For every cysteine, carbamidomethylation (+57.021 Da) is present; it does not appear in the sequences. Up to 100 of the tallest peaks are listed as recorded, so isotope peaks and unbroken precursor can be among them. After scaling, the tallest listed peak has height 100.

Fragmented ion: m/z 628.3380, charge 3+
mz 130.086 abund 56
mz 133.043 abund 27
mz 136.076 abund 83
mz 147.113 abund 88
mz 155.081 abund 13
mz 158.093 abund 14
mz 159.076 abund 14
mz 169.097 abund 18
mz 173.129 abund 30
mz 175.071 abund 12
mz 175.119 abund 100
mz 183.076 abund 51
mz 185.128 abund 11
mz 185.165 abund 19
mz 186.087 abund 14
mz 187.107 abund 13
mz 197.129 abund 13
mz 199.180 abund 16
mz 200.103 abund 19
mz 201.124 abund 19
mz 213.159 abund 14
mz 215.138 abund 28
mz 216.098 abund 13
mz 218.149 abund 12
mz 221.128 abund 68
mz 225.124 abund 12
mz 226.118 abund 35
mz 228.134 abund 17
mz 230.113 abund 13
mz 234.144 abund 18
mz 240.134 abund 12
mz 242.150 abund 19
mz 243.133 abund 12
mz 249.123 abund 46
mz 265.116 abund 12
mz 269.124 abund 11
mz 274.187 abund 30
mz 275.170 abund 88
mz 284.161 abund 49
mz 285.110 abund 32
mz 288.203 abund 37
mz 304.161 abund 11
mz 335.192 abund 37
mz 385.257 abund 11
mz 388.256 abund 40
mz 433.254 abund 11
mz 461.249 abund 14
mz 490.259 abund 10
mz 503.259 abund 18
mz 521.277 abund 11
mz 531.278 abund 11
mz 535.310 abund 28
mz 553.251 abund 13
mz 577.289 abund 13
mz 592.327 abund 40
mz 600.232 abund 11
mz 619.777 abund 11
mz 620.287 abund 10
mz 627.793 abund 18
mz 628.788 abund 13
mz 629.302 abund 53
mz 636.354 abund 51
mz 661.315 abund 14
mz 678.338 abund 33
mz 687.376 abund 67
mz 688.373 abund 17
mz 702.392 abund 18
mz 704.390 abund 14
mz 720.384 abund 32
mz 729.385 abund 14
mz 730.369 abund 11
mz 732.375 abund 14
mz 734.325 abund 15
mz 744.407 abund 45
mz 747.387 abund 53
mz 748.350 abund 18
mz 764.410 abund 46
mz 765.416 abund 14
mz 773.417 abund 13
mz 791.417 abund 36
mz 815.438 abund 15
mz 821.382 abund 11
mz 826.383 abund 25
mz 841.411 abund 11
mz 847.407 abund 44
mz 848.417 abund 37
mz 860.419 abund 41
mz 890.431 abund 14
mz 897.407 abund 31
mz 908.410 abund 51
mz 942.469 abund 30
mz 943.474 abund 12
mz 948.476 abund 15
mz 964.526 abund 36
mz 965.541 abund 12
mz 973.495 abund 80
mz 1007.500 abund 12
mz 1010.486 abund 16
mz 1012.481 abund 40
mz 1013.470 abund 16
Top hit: LNQHVQAQSLQTSLTSK (firm, 99%)
Modified residues: none; Molecular formula: C79H135N25O28; Theoretical neutral mass: 1881.9908 Da; Error: +0.7 ppm; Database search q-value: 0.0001; Taxon: Mus musculus; Neutral mass: 1881.992 Da; Order not fixed by the main ion series: L1-N2, Q3-V5, S9-L10, S13-L14
Ion assignments: 130.086 y1-NH3, 147.113 y1, 228.134 b2, 234.144 y2, 335.192 y3, 535.310 y5, 592.327 b5, 636.354 y6, 687.376 y13-NH3 2+, 720.384 b6, 747.387 y7-NH3, 764.410 y7, 765.416 y7 isotope, 773.417 b7-H2O, 791.417 b7, 964.526 y9

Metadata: Taxon: Mus musculus. Recorded for this sample: material: whole brain lysate immunoprecipitate; treatment: control IgG IP; extract: gel plug in-gel tryptic digest. The peptides come from proteins digested with trypsin. The mass spectrometer used for acquisition was Q Exactive Plus.